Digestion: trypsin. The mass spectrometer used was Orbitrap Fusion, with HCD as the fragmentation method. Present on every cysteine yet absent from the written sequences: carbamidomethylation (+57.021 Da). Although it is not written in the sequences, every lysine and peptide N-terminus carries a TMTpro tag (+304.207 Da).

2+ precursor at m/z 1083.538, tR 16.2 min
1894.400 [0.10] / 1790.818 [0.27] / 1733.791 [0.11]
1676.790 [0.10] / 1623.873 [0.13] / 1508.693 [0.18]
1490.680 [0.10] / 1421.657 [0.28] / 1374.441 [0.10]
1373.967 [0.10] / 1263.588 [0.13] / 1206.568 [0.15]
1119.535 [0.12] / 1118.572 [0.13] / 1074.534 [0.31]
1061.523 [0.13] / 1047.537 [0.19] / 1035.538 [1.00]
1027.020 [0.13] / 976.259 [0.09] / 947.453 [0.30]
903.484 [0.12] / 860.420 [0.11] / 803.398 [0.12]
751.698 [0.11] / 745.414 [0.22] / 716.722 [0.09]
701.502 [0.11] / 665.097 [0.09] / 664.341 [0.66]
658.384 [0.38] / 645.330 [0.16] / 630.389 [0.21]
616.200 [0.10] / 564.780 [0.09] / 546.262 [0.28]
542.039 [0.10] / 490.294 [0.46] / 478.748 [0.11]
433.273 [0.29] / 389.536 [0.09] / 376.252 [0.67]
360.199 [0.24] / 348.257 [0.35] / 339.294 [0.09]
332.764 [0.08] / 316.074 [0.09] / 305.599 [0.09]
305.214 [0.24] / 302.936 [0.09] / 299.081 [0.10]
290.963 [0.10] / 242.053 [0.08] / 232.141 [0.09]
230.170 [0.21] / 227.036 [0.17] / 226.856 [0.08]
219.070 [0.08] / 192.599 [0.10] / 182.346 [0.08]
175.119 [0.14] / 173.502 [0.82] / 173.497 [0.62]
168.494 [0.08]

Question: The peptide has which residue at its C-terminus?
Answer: The residue is arginine (R).

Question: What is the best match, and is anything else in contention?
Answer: AGGPASGTGSATSGGTVGEQGR (very strong, 99%)

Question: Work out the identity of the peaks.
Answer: 175.12 (y1); 232.14 (y2); 360.20 (y3); 546.26 (y5); 645.33 (y6); 803.40 (y8); 860.42 (y9); 947.45 (y10); 1119.54 (y12); 1206.57 (y13); 1263.59 (y14); 1421.66 (y16); 1508.69 (y17); 1676.79 (y19); 1733.79 (y20); 1790.82 (y21); 376.25 (b1); 433.27 (b2); 490.29 (b3); 658.38 (b5); 745.41 (b6); 903.48 (b8); 1047.54 (b10); 1118.57 (b11); 1490.68 (y17-18); 348.26 (a1); 630.39 (a5); 1074.53 (p-18^2); 305.21 (whole tag)

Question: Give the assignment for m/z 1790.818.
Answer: Peak at m/z 1790.818, assigned y21: the last 21 residues (GGPASGTGSATSGGTVGEQGR), charge 1+.

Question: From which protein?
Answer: Gap junction gamma-2 protein (Gjc2, Q80XF7), residues 388 to 409.